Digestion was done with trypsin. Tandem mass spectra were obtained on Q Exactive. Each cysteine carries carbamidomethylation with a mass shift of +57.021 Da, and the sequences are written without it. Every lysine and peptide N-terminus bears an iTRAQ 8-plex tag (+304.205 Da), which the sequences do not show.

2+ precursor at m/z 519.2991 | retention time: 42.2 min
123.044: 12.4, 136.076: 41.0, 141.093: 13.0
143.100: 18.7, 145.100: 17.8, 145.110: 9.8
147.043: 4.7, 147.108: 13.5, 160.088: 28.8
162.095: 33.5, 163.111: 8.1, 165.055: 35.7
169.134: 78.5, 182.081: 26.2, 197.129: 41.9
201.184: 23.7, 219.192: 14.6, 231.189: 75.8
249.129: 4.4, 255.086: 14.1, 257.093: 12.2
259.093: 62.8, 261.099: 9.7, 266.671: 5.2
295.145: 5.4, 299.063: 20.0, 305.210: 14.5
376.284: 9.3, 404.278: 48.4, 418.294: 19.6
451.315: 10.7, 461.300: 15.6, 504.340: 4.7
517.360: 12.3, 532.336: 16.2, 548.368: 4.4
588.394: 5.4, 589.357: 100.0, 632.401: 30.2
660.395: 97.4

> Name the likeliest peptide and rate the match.
VGAGAPVY
Confidence: 0.99

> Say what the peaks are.
y1 182.081
b1 404.278
b2 461.300
b3 532.336
b4 589.357
b5 660.395
a1 376.284
a3 504.340
a5 632.401
imm(Y) 136.076
cleaved tag 305.210

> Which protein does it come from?
Histone H2A type 1-B/E (H2AC4, P04908), residues 44 to 51 (not unique: other genes encoding it, 11).

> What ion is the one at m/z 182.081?
At m/z 182.081: y1, corresponding to the last residue (Y), charge 1+.

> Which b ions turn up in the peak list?
b1, b2, b3, b4 and b5.

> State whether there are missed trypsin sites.
The peptide contains none.